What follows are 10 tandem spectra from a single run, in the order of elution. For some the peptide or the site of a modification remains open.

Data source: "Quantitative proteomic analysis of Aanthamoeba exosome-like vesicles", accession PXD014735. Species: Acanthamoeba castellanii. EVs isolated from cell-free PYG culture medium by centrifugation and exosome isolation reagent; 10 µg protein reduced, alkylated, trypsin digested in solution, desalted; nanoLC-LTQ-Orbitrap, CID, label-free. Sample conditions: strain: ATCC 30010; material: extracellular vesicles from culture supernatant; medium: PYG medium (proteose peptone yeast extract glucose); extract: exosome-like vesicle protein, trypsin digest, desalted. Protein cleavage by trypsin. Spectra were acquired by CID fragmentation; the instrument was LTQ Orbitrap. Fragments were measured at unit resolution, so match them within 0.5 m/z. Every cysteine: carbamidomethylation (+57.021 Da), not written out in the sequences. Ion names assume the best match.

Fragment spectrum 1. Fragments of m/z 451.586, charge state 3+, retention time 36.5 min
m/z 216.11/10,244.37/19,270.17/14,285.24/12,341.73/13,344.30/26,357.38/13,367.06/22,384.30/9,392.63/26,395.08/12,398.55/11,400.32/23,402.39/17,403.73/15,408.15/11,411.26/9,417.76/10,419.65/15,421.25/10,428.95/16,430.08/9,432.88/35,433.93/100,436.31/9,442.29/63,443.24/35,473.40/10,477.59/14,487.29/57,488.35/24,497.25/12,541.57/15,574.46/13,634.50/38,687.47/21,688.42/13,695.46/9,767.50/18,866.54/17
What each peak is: y5^2 (244.37), b8^2 or y9-H2O^2 (384.30), y4 (400.32), b4 (421.25), b9^2 (433.93), b10^2 (477.59), y5 (487.29), y5 M+1 (488.35), b12^2 (541.57), b8 (767.50), b9 (866.54)
Candidates, best first:
1. VALHFAAGVSGAPR [good]
PTMs: none
Cleavages seen: 5 of 13
Species: Acanthamoeba castellanii
Stretches of unproven order: V1-H4, F5-G8, G11-A12, P13-R14

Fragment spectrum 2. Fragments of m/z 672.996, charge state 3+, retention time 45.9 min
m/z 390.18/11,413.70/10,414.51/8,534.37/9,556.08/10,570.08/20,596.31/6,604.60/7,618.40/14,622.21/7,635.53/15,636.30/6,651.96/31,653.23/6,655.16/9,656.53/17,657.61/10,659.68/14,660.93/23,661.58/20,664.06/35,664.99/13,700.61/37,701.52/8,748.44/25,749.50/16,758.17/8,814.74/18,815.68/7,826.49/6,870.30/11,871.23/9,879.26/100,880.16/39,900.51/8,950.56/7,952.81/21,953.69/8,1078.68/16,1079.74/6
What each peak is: y4 or b3 (390.18), b7^2 (413.70), b10^2 (534.37), b11^2 (570.08), y13^2 (596.31), y6 (604.60), b5 (618.40), b12^2 or y19^3 (635.53), y7 (661.58), y15^2 (700.61), y8 (748.44), y16^2 (758.17), y17^2 or b16^2 (814.74), b7 (826.49), y18^2 or y9 (879.26), b18^2 (900.51), y10 (950.56), y19^2 (952.81), y12 (1078.68), y12 M+1 (1079.74)
Candidates, best first:
1. IM[Oxidation]EIDAHIGAAMSGLTGDAK [firm]
PTMs: oxidation on M2
Cleavages seen: 11 of 19
Species: Acanthamoeba castellanii
Stretches of unproven order: M2-I4, A6-H7, G9-A10, L15-D18, A19-K20

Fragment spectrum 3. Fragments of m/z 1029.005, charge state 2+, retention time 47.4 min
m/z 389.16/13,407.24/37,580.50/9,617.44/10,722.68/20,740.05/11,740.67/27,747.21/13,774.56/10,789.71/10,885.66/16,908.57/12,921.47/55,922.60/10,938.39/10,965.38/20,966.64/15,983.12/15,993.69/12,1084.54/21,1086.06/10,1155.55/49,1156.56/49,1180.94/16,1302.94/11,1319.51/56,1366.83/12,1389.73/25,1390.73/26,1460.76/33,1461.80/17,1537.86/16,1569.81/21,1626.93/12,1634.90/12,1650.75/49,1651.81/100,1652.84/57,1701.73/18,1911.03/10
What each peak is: y3-H2O (389.16), y3 (407.24), b5-NH3 (580.50), y5-NH3 (617.44), b8-NH3 (885.66), y8 (921.47), y8 M+1 (922.60), y9 (1084.54), y10 (1155.55), b12 (1366.83), y12 (1389.73), y12 M+1 (1390.73), y13 (1460.76), y13 M+1 (1461.80), b14 (1537.86), b15 (1650.75), y15 (1701.73), b17 (1911.03)
Candidates, best first:
1. NQIQLAAYAYDDGNIPYK [firm]
PTMs: none
Cleavages seen: 10 of 17
Species: Acanthamoeba castellanii
Stretches of unproven order: N1-I3, Q4-L5, A7-Y8, G13-N14, P16-Y17

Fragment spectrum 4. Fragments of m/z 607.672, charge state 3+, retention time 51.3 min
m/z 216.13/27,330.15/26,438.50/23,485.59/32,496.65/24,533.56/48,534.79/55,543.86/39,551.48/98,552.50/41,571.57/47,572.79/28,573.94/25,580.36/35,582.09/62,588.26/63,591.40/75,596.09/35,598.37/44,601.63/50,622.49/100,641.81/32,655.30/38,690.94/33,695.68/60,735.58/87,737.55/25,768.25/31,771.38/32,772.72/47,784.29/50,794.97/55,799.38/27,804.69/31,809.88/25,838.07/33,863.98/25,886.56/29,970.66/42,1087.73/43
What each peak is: b3 (330.15), y3 (438.50), b10-H2O^2 (485.59), b11^2 (543.86), y4 (551.48), y4 M+1 (552.50), y5 (622.49), y12^2 (641.81), y6 (735.58), y14-H2O^2 (737.55), b8 (799.38), b16^2 (838.07)
Candidates, best first:
1. TLDPITTGTSVLAIQYK [good]
PTMs: none
Cleavages seen: 8 of 16
Species: Acanthamoeba castellanii
Stretches of unproven order: T1-D3, P4-I5, T6-G8, T9-V11, Q15-Y16

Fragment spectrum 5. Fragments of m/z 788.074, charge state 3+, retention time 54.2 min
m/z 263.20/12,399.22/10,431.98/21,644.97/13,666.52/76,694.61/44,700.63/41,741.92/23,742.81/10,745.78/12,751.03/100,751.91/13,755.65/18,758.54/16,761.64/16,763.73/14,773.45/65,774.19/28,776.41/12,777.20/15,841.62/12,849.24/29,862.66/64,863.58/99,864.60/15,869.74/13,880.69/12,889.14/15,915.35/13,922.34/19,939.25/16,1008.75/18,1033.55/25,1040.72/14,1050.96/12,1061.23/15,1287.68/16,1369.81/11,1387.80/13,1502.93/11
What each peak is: y8^2 (431.98), b13^2 (694.61), b14-H2O^2 (741.92), b14^2 (751.03), b16^2 (849.24), y8 (862.66), y20^2 (1061.23), b13 (1387.80)
Candidates, best first:
1. LQVETLNAEFNAGLPVPVQHAD [tentative]

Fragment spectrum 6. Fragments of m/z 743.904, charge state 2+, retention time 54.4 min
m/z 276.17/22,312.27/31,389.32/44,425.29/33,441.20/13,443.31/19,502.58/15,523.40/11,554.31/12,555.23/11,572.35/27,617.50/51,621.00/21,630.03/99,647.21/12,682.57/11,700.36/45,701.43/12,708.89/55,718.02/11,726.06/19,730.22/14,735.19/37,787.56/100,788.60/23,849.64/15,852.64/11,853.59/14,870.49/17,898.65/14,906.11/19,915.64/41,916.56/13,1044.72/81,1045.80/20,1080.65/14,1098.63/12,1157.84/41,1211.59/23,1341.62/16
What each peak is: y2 (276.17), b3-H2O (312.27), y3 (389.32), b4-H2O (425.29), b4 (443.31), y4 (502.58), b5-H2O (554.31), b5 (572.35), y5 (617.50), y11-H2O^2 (621.00), y11^2 (630.03), b6 (700.36), b6 M+1 (701.43), precursor-H2O^2 (735.19), y7 (787.56), y7 M+1 (788.60), b8-H2O (852.64), b8-NH3 (853.59), b8 (870.49), y8-NH3 (898.65), y8 (915.64), y8 M+1 (916.56), y9 (1044.72), y9 M+1 (1045.80), b10-H2O (1080.65), b10 (1098.63), y10 (1157.84), b11 (1211.59)
Candidates, best first:
1. DLTLEQGIDIIEK [firm]
PTMs: none
Cleavages seen: 9 of 12
Species: Acanthamoeba castellanii
Stretches of unproven order: D1-L2, G7-I8, E12-K13

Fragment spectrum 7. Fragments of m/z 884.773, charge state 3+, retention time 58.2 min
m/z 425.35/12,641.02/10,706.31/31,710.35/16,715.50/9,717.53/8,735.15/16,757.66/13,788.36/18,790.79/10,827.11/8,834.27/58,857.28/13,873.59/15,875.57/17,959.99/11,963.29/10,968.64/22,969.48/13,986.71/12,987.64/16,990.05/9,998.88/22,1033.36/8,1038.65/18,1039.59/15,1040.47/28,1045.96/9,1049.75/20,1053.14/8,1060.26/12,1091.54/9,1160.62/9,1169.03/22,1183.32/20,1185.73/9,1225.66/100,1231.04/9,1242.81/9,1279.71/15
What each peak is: b4-H2O (425.35), b14^2 (706.31), y7 (717.53), y8 (788.36), y17^2 (834.27), y9 (875.57), y19^2 (963.29), b19^2 or b9-H2O (968.64), b9 (986.71), y20^2 (998.88), y10 (1038.65), b23^2 (1169.03), y11 (1185.73), y12 (1242.81)
Candidates, best first:
1. ESLLLTAEEPGGNVGFYSADGDLLGK [good]
PTMs: none
Cleavages seen: 10 of 25
Species: Acanthamoeba castellanii
Stretches of unproven order: E1-T6, P10-V14, D20-L23, L24-K26

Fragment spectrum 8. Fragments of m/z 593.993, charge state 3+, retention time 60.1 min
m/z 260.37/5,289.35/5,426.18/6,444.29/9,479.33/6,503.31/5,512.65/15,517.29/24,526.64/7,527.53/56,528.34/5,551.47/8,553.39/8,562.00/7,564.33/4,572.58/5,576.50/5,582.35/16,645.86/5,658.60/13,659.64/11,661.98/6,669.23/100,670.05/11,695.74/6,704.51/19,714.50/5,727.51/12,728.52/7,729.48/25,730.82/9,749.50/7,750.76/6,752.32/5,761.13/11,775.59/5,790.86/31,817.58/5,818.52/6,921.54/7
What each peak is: y2 (260.37), b5 (444.29), b11-H2O^2 (517.29), y9^2 (527.53), b12^2 (562.00), y5 (658.60), y12^2 (669.23), y13^2 or b14^2 (704.51), b8 (727.51), b8 M+1 (728.52), y6 (729.48), b15^2 (761.13), y15^2 (790.86), b16^2 (817.58), b10-NH3 (921.54)
Candidates, best first:
1. AEATAPDAPNIAWVLLK [good]
PTMs: none
Cleavages seen: 7 of 16
Species: Acanthamoeba castellanii
Stretches of unproven order: A1-E2, A3-A5, P6-A8, P9-I11, W13-L15

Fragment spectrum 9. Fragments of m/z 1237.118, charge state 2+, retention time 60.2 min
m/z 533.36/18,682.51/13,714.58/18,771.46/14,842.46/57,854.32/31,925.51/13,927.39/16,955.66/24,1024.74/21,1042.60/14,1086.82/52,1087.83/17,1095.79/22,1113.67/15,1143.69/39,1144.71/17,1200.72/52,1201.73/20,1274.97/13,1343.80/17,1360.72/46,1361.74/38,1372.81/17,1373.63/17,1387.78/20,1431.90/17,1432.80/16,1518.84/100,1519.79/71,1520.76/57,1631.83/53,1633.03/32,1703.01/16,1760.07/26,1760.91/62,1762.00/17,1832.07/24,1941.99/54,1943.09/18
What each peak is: y4 (533.36), b8 (714.58), b9 (771.46), b10 (842.46), b11 (955.66), b12-H2O (1024.74), b12 (1042.60), y9 (1086.82), y9 M+1 (1087.83), b13-H2O (1095.79), b13 (1113.67), y10 (1143.69), y10 M+1 (1144.71), y11 (1200.72), y11 M+1 (1201.73), y12-NH3 (1343.80), y12 (1360.72), y12 M+1 (1361.74), b16 (1387.78), y13 (1431.90), y13 M+1 (1432.80), y14 (1518.84), y14 M+1 (1519.79), y15 (1631.83), y16 (1703.01), y17 (1760.07)
Candidates, best first:
1. AACAVGIAGAISACGGPEDLVCILK [good]
PTMs: only the fixed ones
Cleavages seen: 10 of 24
Species: Acanthamoeba castellanii
Stretches of unproven order: A1-A8, P17-V21, C22-K25

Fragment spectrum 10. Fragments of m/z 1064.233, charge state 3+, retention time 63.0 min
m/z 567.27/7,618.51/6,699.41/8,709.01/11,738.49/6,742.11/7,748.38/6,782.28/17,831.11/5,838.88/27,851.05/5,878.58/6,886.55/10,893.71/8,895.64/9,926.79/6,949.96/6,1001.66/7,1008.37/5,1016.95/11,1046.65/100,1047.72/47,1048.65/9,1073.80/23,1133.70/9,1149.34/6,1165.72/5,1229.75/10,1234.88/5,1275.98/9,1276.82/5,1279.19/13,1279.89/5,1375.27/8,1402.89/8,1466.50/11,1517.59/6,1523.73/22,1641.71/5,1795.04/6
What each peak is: b15-H2O^2 (709.01), b17^2 (782.28), b18^2 (838.88), y25^3 (878.58), b20-H2O^2 (949.96), b21^2 (1016.95), y9 (1046.65), y9 M+1 (1047.72), y24-H2O^2 (1279.89), y12 (1402.89), b29^2 (1466.50)
Candidates, best first:
1. GDINSAGAHLNLAVTGAIIQDIPSQVNNFIK [good]
PTMs: none
Cleavages seen: 7 of 30
Species: Acanthamoeba castellanii
Stretches of unproven order: G1-A6, G7-A17, Q20-D21, P23-F29, I30-K31